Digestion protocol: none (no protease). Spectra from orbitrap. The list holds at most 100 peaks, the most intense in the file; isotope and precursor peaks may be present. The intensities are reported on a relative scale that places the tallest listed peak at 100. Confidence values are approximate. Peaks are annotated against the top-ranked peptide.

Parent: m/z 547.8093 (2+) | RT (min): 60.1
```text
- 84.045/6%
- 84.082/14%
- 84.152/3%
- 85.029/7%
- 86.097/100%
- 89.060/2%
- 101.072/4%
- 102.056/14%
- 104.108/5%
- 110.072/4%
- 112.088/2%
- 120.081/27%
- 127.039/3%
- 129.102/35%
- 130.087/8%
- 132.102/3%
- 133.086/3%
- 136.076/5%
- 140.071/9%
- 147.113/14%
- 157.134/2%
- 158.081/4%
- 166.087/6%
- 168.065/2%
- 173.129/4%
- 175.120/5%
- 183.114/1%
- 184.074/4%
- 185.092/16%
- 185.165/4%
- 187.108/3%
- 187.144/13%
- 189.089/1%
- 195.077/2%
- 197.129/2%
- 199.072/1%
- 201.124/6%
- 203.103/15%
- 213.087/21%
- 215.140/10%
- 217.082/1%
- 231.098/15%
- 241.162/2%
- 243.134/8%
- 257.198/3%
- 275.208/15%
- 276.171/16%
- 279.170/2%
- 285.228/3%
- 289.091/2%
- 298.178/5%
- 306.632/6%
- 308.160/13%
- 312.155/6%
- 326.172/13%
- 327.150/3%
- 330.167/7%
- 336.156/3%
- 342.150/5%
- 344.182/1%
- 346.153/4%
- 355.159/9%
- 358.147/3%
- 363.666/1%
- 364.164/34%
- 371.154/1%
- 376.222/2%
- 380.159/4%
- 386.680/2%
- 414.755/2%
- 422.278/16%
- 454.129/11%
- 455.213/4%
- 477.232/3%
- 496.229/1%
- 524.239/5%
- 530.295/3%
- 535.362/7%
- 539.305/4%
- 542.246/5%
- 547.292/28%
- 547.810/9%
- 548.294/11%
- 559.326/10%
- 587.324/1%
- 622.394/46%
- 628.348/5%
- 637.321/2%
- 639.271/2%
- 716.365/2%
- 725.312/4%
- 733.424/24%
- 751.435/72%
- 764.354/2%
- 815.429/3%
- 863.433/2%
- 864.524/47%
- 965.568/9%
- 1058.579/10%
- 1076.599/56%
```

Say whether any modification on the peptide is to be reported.
No, there is none to report.

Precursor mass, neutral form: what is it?
1093.604 Da, calculated as (m/z − 1.00728) × 2.

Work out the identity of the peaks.
84.045 is immonium E-H2O, 84.082 is immonium K-NH3, 86.097 is immonium L/I, 102.056 is a1, 120.081 is immonium F, 129.102 is y1-H2O, 130.087 is y1-NH3, 147.113 is y1, 173.129 is internal SL-CO, 183.114 is internal SL-H2O, 187.144 is internal TI-CO, 189.089 is internal ES-CO, 197.129 is internal TI-H2O, 199.072 is internal ES-H2O, 201.124 is internal SL, 203.103 is a2, 213.087 is b2-H2O, 215.140 is internal TI, 217.082 is internal ES, 231.098 is b2, 243.134 is internal IE, 257.198 is y2-H2O, 275.208 is y2, 276.171 is internal FK, 312.155 is internal IES-H2O, 326.172 is b3-H2O, 330.167 is internal IES, 344.182 is b3, 376.222 is y6++, 422.278 is y3, 455.213 is b4-H2O, 477.232 is internal ESLF, 535.362 is y4, 542.246 is b5-H2O, 547.810 is precursor++, 622.394 is y5, 733.424 is y6-H2O, 751.435 is y6, 864.524 is y7, 965.568 is y8

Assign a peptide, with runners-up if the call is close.
* ETIESLFKK, probability 0.99

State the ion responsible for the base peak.
The ion immonium L/I gives the peak at m/z 86.097; it corresponds to the immonium ion of leucine or isoleucine.

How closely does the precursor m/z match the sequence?
The theoretical m/z is 547.8082, which gives an error of +1.9 ppm.

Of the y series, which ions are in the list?
y1, y2, y3, y4, y5, y6, y7 and y8.

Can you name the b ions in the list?
b2 and b3.